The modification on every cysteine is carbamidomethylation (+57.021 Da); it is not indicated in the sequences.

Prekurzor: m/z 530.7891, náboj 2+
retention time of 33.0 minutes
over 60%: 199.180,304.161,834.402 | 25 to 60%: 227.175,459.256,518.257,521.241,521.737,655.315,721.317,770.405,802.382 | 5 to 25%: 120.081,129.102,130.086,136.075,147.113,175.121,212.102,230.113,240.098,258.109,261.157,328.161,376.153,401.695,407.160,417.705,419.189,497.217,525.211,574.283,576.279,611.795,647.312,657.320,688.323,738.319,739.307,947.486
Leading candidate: IIIM[+15.9949]DPTNK (confidence 99%)
Mods: oxidation on M4; Molecular formula: C46H81N11O15S; Error: +0.2 ppm; Explained intensity: 44%; Cleavages seen: 7 of 8; Source protein: Complement C3 (LOC127354389, A0A8C4HN87); Protein's organism: Dicentrarchus labrax; Neutral mass: 1059.564 Da; Residues whose order the peaks leave open: P6-T7
Fragment ions: 147.113 [y1] | 261.157 [y2] | 459.256 [y4] | 574.283 [y5] | 721.317 [y6] | 834.402 [y7] | 417.705 [y7++] | 947.486 [y8] | 227.175 [b2] | 129.102 [y1-H2O] | 130.086 [y1-NH3] | 657.320 [y6-CH4SO] | 770.405 [y7-CH4SO] | 199.180 [a2] | 376.153 [internal IM[+15.9949]D]

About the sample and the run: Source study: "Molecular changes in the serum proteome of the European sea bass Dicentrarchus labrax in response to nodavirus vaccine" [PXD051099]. The material is from Dicentrarchus labrax. Conditions of this sample: material: blood serum. The peptides come from proteins digested with trypsin. Measured on Orbitrap Exploris 480.